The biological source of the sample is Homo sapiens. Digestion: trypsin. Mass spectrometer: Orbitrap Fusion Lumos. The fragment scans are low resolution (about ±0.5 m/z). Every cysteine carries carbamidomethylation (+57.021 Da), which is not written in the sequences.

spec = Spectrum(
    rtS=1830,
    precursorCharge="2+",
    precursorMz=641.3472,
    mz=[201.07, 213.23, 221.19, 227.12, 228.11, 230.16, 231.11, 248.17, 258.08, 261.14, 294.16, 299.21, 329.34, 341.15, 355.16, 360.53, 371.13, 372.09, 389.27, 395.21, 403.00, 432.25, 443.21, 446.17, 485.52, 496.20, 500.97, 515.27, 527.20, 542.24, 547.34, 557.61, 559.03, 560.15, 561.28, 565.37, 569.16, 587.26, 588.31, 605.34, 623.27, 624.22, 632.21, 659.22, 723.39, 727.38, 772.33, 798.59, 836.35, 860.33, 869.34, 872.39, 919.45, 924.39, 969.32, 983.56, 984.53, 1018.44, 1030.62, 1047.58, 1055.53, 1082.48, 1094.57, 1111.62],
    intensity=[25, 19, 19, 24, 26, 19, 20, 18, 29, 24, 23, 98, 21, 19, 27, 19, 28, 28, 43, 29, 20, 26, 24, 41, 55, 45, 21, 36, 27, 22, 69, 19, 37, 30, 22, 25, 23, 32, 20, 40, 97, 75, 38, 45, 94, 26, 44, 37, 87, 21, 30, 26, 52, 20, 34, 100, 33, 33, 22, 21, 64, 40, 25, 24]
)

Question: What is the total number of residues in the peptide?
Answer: 11 residues.

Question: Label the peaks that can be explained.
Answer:
- 294.16: y2
- 299.21: b3
- 395.21: y3
- 446.17: b4
- 496.20: y4
- 542.24: b5-NH3
- 624.22: y5
- 632.21: p-H2O²⁺
- 723.39: y6
- 836.35: y7
- 983.56: y8
- 984.53: y8 iso1
- 1094.57: y9-NH3
- 1111.62: y9

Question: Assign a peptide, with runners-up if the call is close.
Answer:
#1 AVQFLVQTTM[Oxidation]K	99%

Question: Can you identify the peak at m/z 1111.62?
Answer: m/z 1111.62, ion y9, the last 9 residues (QFLVQTTMK), charge 1+.

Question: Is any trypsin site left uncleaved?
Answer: Zero missed sites.

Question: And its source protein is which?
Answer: Podocin (NPHS2, Q9NP85), residues 213 to 223.

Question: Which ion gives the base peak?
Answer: Ion y8 is the peak at m/z 983.56: the last 8 residues (FLVQTTMK), charge 1+.